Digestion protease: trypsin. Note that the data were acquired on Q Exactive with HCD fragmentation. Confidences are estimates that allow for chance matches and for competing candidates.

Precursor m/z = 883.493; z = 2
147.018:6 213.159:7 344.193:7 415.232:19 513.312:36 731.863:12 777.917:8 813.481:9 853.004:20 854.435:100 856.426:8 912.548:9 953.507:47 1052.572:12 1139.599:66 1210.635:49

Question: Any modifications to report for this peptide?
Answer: Yes - a diglycine remnant of ubiquitin on K4.

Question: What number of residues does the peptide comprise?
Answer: 15 residues long.

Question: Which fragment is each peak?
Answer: 513.312 is y(4) | 854.435 is y(7) | 953.507 is y(8) | 1052.572 is y(9) | 1139.599 is y(10) | 1210.635 is y(11) | 213.159 is b(2) | 813.481 is b(7) | 912.548 is b(8) | 344.193 is TK[+114.0429] internal | 415.232 is TK[+114.0429]A internal

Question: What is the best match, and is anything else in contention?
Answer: IVTK[+114.0429]ASVVPEDQPLR
Posterior probability: 99%
Other possibilities: nothing close

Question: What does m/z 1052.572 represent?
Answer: That peak, m/z 1052.572, is y(9): the last 9 residues (VVPEDQPLR), charge 1+.

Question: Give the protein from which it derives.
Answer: Protein THEMIS2 (Themis2, Q91YX0), residues 117 to 131.

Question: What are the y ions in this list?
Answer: y4, y7, y8, y9, y10 and y11.